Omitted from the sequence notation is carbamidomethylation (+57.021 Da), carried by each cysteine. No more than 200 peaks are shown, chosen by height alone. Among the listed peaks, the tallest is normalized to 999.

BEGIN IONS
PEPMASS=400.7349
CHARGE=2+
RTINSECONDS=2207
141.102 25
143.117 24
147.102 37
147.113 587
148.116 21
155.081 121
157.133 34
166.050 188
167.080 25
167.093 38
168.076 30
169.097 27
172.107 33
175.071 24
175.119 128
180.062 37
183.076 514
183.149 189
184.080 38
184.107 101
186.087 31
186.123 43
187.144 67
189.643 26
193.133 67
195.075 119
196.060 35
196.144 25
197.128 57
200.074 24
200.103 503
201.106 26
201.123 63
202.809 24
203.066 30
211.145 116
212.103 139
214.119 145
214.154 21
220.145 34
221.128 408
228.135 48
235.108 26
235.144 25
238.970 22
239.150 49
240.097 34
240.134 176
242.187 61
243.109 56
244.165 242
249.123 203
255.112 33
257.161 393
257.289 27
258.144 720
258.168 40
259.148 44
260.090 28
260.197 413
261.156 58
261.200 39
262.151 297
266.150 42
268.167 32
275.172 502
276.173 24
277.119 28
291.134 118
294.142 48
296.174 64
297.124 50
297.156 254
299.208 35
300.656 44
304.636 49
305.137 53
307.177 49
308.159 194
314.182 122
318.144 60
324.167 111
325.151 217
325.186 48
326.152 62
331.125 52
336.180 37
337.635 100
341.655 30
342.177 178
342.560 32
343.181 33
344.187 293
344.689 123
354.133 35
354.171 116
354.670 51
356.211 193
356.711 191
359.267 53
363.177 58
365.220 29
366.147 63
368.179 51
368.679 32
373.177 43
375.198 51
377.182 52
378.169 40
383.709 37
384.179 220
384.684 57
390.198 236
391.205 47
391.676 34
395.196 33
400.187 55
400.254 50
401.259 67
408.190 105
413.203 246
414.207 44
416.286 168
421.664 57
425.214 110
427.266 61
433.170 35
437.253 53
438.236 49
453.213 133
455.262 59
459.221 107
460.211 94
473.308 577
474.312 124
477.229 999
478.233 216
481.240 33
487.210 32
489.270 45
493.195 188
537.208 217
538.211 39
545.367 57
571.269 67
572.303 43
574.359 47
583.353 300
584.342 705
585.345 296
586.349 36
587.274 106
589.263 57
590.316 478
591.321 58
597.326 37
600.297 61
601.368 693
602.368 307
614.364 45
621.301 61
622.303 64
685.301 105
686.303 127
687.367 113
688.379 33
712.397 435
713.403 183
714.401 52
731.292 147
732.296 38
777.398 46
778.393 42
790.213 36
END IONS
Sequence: AQQGGVLK, 99%
Modified residues: none
Molecular formula: C34H61N11O11
Calculated mass: 799.4552 Da
Mass error: +0.1 ppm
Cleavages seen: 7 of 7
Order not fixed by the main ion series: none
Fragment matches:
147.113 → y1+
148.116 → y1+ iso1
172.107 → a2+
183.076 → b2-NH3+
184.080 → b2-NH3+ iso1
200.103 → b2+
201.106 → b2+ iso1
214.119 → int(GGV)
242.187 → y2-H2O+
243.109 → int(QGG)
260.197 → y2+
261.200 → y2+ iso1
342.177 → int(QGGV)
343.181 → int(QGGV) iso1
359.267 → y3+
365.220 → y7++
416.286 → y4+
473.308 → y5+
474.312 → y5+ iso1
584.342 → y6-NH3+
585.345 → y6-NH3+ iso1
586.349 → y6-NH3+ iso2
601.368 → y6+
602.368 → y6+ iso1
712.397 → y7-NH3+
713.403 → y7-NH3+ iso1
714.401 → y7-NH3+ iso2
Likely co-fragmented peptide: NPLSDQK, 2+, precursor 401.21. Ions: b2+ 212.103, y2+ 275.172, b3+ 325.186, y3+ 390.198, y4+ 477.229, y5+ 590.316, y6+ 687.367

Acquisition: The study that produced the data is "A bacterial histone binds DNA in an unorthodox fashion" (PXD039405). The sample: organism: Bdellovibrio bacteriovorus; material: cells; extract: whole cell extract; method: Q Exactive, HCD, 120 min gradient. The proteins were cleaved with trypsin. How were the ions fragmented? By HCD.